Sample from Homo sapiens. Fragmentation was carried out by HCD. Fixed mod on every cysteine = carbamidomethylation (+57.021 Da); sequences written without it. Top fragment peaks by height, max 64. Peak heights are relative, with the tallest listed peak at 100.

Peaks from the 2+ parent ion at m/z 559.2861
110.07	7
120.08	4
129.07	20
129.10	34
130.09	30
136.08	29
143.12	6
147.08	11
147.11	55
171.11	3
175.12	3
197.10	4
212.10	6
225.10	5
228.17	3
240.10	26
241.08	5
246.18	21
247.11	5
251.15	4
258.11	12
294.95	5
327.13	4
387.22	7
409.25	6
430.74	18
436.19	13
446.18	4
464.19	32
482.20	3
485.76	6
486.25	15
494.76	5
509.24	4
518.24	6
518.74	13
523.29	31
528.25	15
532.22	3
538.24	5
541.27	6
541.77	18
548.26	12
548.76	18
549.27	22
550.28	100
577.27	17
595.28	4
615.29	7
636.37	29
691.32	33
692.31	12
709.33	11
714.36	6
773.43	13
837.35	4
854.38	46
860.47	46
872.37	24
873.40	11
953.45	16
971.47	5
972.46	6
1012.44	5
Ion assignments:
* 147.11 = y1 +K
* 246.18 = y2 +V
* 409.25 = y3 +Y
* 523.29 = y4 +N
* 636.37 = y5 +I
* 773.43 = y6 +H
* 387.22 = y6++
* 860.47 = y7 +S
* 430.74 = y7++
* 494.76 = y8++ +Q
* 258.11 = b2 +EQ
* 482.20 = b4 +SH
* 595.28 = b5 +I
* 709.33 = b6 +N
* 129.10 = y1-H2O
* 130.09 = y1-NH3
* 228.17 = y2-H2O
* 485.76 = y8-H2O++
* 486.25 = y8-NH3++
* 240.10 = b2-H2O
* 241.08 = b2-NH3
* 327.13 = b3-H2O
* 464.19 = b4-H2O
* 577.27 = b5-H2O
* 691.32 = b6-H2O
* 854.38 = b7-H2O
* 953.45 = b8-H2O
* 550.28 = parent-H2O++
* 197.10 = internal-SH-CO
* 225.10 = internal-SH
* 251.15 = internal-HI
* 110.07 = immonium H
* 136.08 = immonium Y
Best match: EQSHINYVK (prob. 99%)
Modified residues: none
Elemental formula: C49H76N14O16
Calculated monoisotopic mass: 1116.5564 Da
Precursor error: +1.1 ppm
Bonds covered: 8 of 8
Source protein: GRIP and coiled-coil domain-containing protein 2 (GCC2, Q8IWJ2)
Protein positions: 121-129
Order not fixed by the main ion series: none